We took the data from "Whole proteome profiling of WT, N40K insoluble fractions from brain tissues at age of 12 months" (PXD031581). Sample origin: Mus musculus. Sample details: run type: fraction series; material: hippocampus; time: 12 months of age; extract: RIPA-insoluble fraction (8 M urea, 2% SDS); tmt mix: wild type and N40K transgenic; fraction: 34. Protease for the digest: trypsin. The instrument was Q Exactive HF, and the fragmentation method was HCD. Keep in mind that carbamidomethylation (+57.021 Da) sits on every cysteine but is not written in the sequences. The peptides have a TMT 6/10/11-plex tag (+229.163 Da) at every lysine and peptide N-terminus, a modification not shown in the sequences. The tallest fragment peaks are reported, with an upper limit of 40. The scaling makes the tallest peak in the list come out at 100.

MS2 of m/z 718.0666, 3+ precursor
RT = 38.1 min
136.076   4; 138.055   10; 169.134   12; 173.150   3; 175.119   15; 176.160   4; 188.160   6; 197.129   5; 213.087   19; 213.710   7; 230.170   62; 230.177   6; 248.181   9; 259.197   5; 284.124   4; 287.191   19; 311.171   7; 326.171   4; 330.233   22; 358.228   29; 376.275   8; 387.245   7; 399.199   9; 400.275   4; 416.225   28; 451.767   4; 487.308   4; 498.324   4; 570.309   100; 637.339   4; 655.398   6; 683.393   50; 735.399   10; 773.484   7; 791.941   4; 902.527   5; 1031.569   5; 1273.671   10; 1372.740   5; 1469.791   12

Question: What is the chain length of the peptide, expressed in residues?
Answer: Residue count: 16.

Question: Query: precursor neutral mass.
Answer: Take the m/z, subtract 1.00728, multiply what remains by 3, and you get 2151.178 Da.

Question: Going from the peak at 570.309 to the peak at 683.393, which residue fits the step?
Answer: The step is 113.084; leucine or isoleucine (L/I) has residue mass 113.084 and matches it.

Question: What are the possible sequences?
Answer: GAPDLPVNQEEKPGSR
Conf.: confident

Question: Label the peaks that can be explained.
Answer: 175.119 = y1; 416.225 = y4; 773.484 = y5; 387.245 = y5^2; 902.527 = y6; 451.767 = y6^2; 1031.569 = y7; 1273.671 = y9; 637.339 = y9^2; 1372.740 = y10; 1469.791 = y11; 735.399 = y11^2; 791.941 = y12^2; 287.191 = b1; 358.228 = b2; 570.309 = b4; 683.393 = b5; 399.199 = y4-17; 259.197 = a1; 330.233 = a2; 655.398 = a5; 169.134 = int PV-28; 197.129 = int PV; 213.087 = int PD; 284.124 = int APD; 311.171 = int PVN; 326.171 = int PDL; 487.308 = int EK; 230.170 = cleaved tag

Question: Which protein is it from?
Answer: Capping protein inhibiting regulator of actin like (Cracdl, E9Q3M9), residues 1049 to 1064.

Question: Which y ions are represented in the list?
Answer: y1, y4, y5, y6, y7, y9, y10, y11 and y12.

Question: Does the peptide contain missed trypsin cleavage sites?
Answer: There are none.